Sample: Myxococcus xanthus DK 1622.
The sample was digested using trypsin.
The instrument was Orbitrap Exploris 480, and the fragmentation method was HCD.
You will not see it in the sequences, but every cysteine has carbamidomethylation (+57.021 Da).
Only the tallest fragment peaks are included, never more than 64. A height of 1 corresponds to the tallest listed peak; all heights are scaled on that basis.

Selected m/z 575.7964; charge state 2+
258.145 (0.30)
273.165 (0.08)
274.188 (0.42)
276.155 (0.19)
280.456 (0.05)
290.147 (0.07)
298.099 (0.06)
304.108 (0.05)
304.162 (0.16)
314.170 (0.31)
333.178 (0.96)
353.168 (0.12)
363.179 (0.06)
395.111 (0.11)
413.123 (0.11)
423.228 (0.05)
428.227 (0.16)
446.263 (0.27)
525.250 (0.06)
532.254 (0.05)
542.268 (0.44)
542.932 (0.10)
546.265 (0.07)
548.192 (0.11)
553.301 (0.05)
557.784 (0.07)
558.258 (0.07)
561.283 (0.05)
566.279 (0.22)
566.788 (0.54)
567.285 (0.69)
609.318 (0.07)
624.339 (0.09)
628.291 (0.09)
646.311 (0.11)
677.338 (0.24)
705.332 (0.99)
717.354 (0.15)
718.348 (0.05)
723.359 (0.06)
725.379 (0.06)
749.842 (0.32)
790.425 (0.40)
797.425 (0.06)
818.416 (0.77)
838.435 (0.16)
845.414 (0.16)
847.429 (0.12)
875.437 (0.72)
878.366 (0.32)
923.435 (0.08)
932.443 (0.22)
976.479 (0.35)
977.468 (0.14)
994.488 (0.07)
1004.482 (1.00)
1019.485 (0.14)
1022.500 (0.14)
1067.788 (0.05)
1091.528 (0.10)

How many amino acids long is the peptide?
10 residues.

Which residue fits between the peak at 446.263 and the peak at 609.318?
Between the peaks lies a gap of 163.055, matching tyrosine (Y), for which the residue mass is 163.063.

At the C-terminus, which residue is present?
Lysine, written K.

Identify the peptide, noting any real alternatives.
RAAENYLGEK - almost certain, 99%

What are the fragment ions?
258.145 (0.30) y2-H2O
273.165 (0.08) unassigned
274.188 (0.42) unassigned
276.155 (0.19) y2
280.456 (0.05) unassigned
290.147 (0.07) unassigned
298.099 (0.06) unassigned
304.108 (0.05) unassigned
304.162 (0.16) unassigned
314.170 (0.31) unassigned
333.178 (0.96) y3
353.168 (0.12) b6²⁺
363.179 (0.06) unassigned
395.111 (0.11) unassigned
413.123 (0.11) unassigned
423.228 (0.05) unassigned
428.227 (0.16) b4
446.263 (0.27) y4
525.250 (0.06) b5-NH3
532.254 (0.05) unassigned
542.268 (0.44) b5
542.932 (0.10) unassigned
546.265 (0.07) unassigned
548.192 (0.11) unassigned
553.301 (0.05) unassigned
557.784 (0.07) unassigned
558.258 (0.07) unassigned
561.283 (0.05) unassigned
566.279 (0.22) unassigned
566.788 (0.54) parent-H2O²⁺
567.285 (0.69) parent-NH3²⁺
609.318 (0.07) y5
624.339 (0.09) unassigned
628.291 (0.09) unassigned
646.311 (0.11) unassigned
677.338 (0.24) a6
705.332 (0.99) b6
717.354 (0.15) unassigned
718.348 (0.05) unassigned
723.359 (0.06) y6
725.379 (0.06) unassigned
749.842 (0.32) unassigned
790.425 (0.40) a7
797.425 (0.06) unassigned
818.416 (0.77) b7
838.435 (0.16) unassigned
845.414 (0.16) unassigned
847.429 (0.12) unassigned
875.437 (0.72) b8
878.366 (0.32) unassigned
923.435 (0.08) y8
932.443 (0.22) unassigned
976.479 (0.35) y9-H2O
977.468 (0.14) y9-NH3
994.488 (0.07) y9
1004.482 (1.00) b9
1019.485 (0.14) unassigned
1022.500 (0.14) unassigned
1067.788 (0.05) unassigned
1091.528 (0.10) unassigned

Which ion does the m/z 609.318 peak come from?
The peak at m/z 609.318 comes from y5, that is, the last 5 residues (YLGEK), charge 1+.